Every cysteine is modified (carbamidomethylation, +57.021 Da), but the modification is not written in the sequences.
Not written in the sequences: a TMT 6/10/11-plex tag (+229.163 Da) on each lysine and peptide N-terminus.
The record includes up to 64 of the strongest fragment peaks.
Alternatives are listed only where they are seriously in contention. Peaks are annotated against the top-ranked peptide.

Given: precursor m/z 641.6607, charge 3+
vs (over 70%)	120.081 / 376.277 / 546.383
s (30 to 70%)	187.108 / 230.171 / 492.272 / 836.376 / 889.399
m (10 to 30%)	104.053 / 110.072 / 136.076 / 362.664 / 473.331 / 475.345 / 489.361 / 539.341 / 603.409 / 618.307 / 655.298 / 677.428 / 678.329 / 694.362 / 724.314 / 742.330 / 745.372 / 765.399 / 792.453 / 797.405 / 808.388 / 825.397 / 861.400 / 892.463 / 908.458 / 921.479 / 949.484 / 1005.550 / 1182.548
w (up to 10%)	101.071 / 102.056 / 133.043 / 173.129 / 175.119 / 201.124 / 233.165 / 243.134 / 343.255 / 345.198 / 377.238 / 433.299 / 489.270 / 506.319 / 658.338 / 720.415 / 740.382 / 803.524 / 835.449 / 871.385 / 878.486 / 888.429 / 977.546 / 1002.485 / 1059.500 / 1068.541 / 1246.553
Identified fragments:
376.277	y1
489.361	y2
546.383	y3
677.428	y4
792.453	y5
345.198	b1
655.298	b3
742.330	b4
889.399	b5
1002.485	b6
1246.553	b8
678.329	b4-CH4SO
724.314	b4-H2O
825.397	b5-CH4SO
871.385	b5-H2O
1182.548	b8-CH4SO
861.400	a5
243.134	internal LE
102.056	imm E
104.053	imm M
120.081	imm F
136.076	imm Y
230.171	cleaved tag
First choice: DM(ox)YSFLEDMGLK
Match confidence: 99%
Modifications: oxidation on M2 | Calculated mass: 1921.9571 Da | Intensity explained: 50% | Cleavages seen: 10 of 11 | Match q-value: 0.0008 | Protein: Alpha-2-macroglobulin (A2M, P01023) | Residues: 665-676 | Measured neutral mass: 1921.960 Da | Stretches of unproven order: M2-Y3

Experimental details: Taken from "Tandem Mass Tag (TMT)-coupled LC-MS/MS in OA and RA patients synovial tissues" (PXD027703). Species: Homo sapiens. Sample conditions: run type: fraction series; material: synovial tissue; mixed groups: rheumatoid arthritis pools and osteoarthritis pools; extract: high pH reversed-phase peptide fraction. Digest: trypsin. Spectra from Q Exactive, fragmentation method HCD.